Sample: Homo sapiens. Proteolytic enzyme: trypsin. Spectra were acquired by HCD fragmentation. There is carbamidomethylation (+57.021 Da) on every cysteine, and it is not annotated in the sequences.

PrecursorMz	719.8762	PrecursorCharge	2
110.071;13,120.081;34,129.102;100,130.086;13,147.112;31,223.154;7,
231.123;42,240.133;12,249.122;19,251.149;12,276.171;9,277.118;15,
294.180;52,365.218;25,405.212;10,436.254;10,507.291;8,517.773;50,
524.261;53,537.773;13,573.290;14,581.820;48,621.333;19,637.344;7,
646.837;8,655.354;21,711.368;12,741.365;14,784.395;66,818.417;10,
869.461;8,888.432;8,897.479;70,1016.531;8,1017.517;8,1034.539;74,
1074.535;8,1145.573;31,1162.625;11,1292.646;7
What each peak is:
129.102: y1-H2O+
1034.539: y9+
897.479: y8+
784.395: y7+
524.261: b4-H2O+
294.180: y2+
517.773: y9++
581.820: y10++
120.081: imm(F)
147.112: y1+
1145.573: b10+
365.218: y3+
655.354: b5+
249.122: a2+
621.333: y6+
277.118: b2+
573.290: b10++
130.086: y1-NH3+
110.071: imm(H)
537.773: b9++
251.149: int(HL)
711.368: parent-NH3++
1162.625: y10+
405.212: b3+
818.417: b6+
436.254: y4+
276.171: y2-H2O+
507.291: y5+
1074.535: b9+
1017.517: y9-NH3+
1292.646: b11+
637.344: b5-H2O+
223.154: int(HL-CO)
Possible identities:
- FEKHLYNAAAFK - confident
Modifications: none | Molecular formula: C69H99N17O17 | Theoretical neutral mass: 1437.7405 Da | Taxon: Homo sapiens